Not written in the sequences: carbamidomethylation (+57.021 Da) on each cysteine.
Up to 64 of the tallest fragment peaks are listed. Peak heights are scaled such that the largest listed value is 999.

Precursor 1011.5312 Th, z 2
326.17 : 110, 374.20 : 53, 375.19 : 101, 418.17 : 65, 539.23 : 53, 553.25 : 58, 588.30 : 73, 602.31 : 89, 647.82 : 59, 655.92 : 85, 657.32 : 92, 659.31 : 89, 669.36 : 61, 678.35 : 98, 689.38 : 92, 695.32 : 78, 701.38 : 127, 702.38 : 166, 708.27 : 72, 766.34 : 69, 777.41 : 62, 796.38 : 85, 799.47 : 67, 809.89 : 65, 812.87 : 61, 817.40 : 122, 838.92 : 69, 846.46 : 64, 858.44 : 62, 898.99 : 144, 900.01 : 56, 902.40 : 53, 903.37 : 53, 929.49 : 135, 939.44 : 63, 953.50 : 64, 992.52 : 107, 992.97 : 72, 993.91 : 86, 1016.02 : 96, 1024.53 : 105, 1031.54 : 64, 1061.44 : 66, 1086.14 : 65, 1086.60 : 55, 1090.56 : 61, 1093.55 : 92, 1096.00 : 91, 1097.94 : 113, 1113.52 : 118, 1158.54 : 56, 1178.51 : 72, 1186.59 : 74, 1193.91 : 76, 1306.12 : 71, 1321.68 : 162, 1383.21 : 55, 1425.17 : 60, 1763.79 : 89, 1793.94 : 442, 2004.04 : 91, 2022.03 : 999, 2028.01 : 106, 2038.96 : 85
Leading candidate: LDPIYVDLTQSVQDFLR
Match probability: 0.90
Mods: none
Precursor error: +0.4 ppm
Share of listed intensity explained: 39%
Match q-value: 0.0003
Protein: Multidrug resistance protein MdtE (mdtE, Q8X4L0)
Species: Escherichia coli
Interpreted peaks:
| m/z | ion |
|---|---|
| 326.17 | b3 |
| 374.20 | int(PIY) |
| 588.30 | int(PIYVD) |
| 602.31 | b5 |
| 678.35 | y5 |
| 701.38 | b6 |
| 846.46 | y7-H2O |
| 929.49 | b8 |
| 992.52 | y8 |
| 1093.55 | y9 |
| 1321.68 | y11 |
| 1793.94 | y15 |
| 2022.03 | precursor |

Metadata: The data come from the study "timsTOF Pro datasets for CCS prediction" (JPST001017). Origin (species): Escherichia coli. Tryptic digest of Escherichia coli proteins was fractionated by strong cation exchange (SCX) StageTips and measured on a trapped ion mobility instrument. The data serve to test a model that predicts peptide collision cross section (CCS) values. The sample: run type: fraction series; extract: tryptic digest, SCX StageTip fractionation; fraction: SCX fraction 1. Digestion was done with trypsin. MS instrument: timsTOF Pro.